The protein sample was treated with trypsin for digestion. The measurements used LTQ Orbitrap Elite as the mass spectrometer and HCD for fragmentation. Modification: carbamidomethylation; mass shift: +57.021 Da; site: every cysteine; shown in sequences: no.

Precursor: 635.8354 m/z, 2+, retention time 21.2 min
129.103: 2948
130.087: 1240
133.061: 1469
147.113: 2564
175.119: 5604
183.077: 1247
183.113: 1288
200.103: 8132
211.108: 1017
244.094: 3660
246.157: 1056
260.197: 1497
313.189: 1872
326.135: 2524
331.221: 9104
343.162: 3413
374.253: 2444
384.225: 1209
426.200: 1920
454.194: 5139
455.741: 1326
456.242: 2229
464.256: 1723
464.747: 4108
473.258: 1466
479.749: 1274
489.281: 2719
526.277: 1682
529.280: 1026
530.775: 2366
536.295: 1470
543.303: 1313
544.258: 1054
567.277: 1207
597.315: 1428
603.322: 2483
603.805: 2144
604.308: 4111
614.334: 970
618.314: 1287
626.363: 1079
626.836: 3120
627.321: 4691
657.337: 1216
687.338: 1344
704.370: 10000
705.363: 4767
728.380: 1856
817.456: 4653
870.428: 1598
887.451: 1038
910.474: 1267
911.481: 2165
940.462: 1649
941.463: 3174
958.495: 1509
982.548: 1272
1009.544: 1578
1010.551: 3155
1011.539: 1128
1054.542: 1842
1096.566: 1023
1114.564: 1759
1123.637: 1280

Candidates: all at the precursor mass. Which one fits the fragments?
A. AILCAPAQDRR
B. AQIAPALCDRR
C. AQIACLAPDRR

Select C (AQIACLAPDRR). Matched b and y fragment ions: 5 for A, 11 for B and 16 for C.

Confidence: very strong, 99%
Explained peaks: 175.119: y1, 183.077: b2-NH3, 200.103: b2, 313.189: b3, 331.221: y2, 384.225: b4, 479.749: y8 2+, 526.277: y4-NH3, 536.295: y9 2+, 543.303: y4, 544.258: b5, 597.315: y5-NH3, 614.334: y5, 626.836: p-H2O 2+, 627.321: p-NH3 2+, 657.337: b6, 728.380: b7, 870.428: y7-NH3, 887.451: y7, 940.462: b9, 941.463: y8-NH3, 958.495: y8, 1054.542: y9-NH3, 1096.566: b10